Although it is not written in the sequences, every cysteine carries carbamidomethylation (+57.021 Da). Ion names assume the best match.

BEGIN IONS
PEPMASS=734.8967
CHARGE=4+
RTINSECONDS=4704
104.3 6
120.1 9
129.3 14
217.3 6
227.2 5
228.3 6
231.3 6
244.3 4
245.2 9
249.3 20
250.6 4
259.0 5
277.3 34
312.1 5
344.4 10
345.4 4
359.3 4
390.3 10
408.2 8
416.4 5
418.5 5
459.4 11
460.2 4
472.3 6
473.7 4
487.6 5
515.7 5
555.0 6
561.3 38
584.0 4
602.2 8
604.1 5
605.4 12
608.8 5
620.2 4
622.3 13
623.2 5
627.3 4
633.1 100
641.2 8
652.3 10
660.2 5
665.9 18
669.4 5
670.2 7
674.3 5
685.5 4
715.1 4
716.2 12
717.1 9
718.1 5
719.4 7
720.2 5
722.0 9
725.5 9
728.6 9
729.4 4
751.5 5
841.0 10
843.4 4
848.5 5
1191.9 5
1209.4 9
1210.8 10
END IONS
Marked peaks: y4 459.4; y6 +QE 716.2; y7(2+) +D 416.4; y11 1209.4; y11(2+) 605.4; y12(2+) +K 669.4; y15(2+) +PFV 841.0; y15(3+) 561.3; b2 +EF 277.3; b3 +M 408.2; b5 +PP 602.2; b2-H2O 259.0; b6-H2O 641.2; a2 249.3; Imm-F 120.1; y4 M+1 460.2
Best hit: EFMPPGLQELIPFVKPAPIDQEPSKK isolated at M+1 (fair, 80%) / EFMPPGLQ[Deamidated]ELIPFVKPAPIDQEPSKK (speculative, 5%)
Measured neutral mass: 2935.558 Da (M+1 peak)

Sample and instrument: Sampled organism(s): Mus musculus. The study profiles the retinal proteome of three inherited retinal degeneration mouse models (rd10, RhoP23H/WT and Rpe65 knockout) against age- and sex-matched wild-type mice to find shared disease pathways and drug targets in retinitis pigmentosa. Cohorts were raised at two institutions and measured in three facilities with data-dependent or data-independent acquisition. The runs here are P23H heterozygous retinas from one data-dependent acquisition cohort. The sample: material: retina; genotype: RhoP23H/WT heterozygous; health: retinitis pigmentosa model (autosomal dominant). Peptides were generated by digestion with trypsin. Instrument: Orbitrap Fusion Lumos; fragmentation: HCD. Fragment tolerance: 0.5 m/z.